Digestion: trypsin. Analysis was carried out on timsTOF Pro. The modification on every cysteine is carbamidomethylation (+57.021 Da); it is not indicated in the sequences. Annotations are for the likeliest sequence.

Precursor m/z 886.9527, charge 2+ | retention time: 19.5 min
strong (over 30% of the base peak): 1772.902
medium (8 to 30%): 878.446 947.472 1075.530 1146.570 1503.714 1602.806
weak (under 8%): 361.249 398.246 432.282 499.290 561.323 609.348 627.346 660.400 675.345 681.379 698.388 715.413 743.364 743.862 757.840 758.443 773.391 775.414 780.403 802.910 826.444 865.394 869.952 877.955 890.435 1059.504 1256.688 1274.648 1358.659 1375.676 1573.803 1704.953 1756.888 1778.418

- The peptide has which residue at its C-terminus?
  K (lysine).

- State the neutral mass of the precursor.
  That works out to 1771.891 Da: (m/z − 1.00728) × 2.

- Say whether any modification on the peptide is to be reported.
  Negative.

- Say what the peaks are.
  361.249: y3, 432.282: y4, 561.323: y5, 660.400: y6, 775.414: y7, 890.435: y8, 947.472: y9, 1075.530: y10, 1146.570: y11, 1375.676: y13, 1503.714: y14, 1602.806: y15, 398.246: b4, 499.290: b5, 627.346: b6, 698.388: b7, 826.444: b8, 1358.659: y13-NH3, 743.364: y14-H2O^2+, 743.862: y14-NH3^2+, 877.955: parent-H2O^2+, 878.446: parent-NH3^2+, 1772.902: parent

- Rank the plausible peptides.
  AVVQTQAQGDDVEATLK [0.99]

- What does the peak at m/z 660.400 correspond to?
  The peak at m/z 660.400 comes from y6, that is, the last 6 residues (VEATLK), charge 1+.

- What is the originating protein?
  PDZ domain-containing protein (AM587_10009707, A0A0W8CVH7), residues 613 to 629; the same sequence is also encoded elsewhere (other genes: 2).

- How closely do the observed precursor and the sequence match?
  From the calculated m/z, 886.9549, an error of -2.5 ppm follows.

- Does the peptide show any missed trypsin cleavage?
  There are none.